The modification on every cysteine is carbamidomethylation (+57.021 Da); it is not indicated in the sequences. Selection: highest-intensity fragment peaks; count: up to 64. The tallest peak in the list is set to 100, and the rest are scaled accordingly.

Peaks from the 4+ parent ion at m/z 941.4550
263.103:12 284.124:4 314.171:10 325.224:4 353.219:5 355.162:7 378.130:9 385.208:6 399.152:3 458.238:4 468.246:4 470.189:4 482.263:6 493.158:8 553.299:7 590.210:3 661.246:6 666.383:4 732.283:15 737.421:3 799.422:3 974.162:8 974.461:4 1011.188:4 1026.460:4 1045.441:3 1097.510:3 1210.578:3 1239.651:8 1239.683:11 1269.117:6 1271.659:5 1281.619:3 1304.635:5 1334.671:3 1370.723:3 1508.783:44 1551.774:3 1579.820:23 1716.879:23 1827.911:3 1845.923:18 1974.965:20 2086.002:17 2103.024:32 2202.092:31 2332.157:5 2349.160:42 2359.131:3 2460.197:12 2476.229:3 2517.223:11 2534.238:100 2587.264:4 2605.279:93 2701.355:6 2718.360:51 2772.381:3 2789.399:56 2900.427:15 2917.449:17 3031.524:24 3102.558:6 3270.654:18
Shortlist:
#1 DFDDPAALEALAGQFVQEEHAPGDVLVEQGRPADR, probability 99%
Molecular formula: C163H248N46O57 | Calculated mass: 3761.7921 Da | Precursor mass error: -0.3 ppm | Intensity explained: 89% | Bond coverage: 21 of 34 | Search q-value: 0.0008 | Protein match: Major membrane protein I (mmpI3, A0ABY3YTV6) | Residues: 103-137 | Organism: Streptomyces rimosus | Observed mass: 3761.791 Da | Order not shown by the fragments: D1-F2, L8-E9, G13-Q14, P22-D24, V25-E28, Q29-R31, P32-R35
Explained peaks: 263.103 b2, 284.124 internal-DPA, 314.171 internal-ALE, 353.219 internal-PAAL, 355.162 internal-DPAA, 378.130 b3, 385.208 internal-AALE, 399.152 internal-DDPA, 458.238 y4, 482.263 internal-PAALE, 493.158 b4, 553.299 internal-PAALEA, 590.210 b5, 661.246 b6, 732.283 b7, 799.422 y7, 1011.188 y28+++, 1045.441 b10, 1239.683 y11, 1508.783 y14, 1551.774 y29++, 1579.820 y15, 1716.879 y16, 1827.911 y17-H2O, 1845.923 y17, 1974.965 y18, 2086.002 y19-NH3, 2103.024 y19, 2202.092 y20, 2349.160 y21, 2460.197 y22-NH3, 2517.223 y23-NH3, 2534.238 y23, 2587.264 y24-H2O, 2605.279 y24, 2701.355 y25-NH3, 2718.360 y25, 2772.381 y26-NH3, 2789.399 y26, 2900.427 y27-H2O, 3031.524 y28, 3102.558 y29, 3270.654 y31

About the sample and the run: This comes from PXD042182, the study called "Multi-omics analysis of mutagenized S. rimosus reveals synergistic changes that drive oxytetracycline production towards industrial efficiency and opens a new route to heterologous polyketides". This sample is of Streptomyces rimosus subsp. rimosus origin. Proteins were cut into peptides with trypsin. Mass spectrometer used: Q Exactive HF. Fragments with a clear isotope pattern were recalculated as singly charged ions.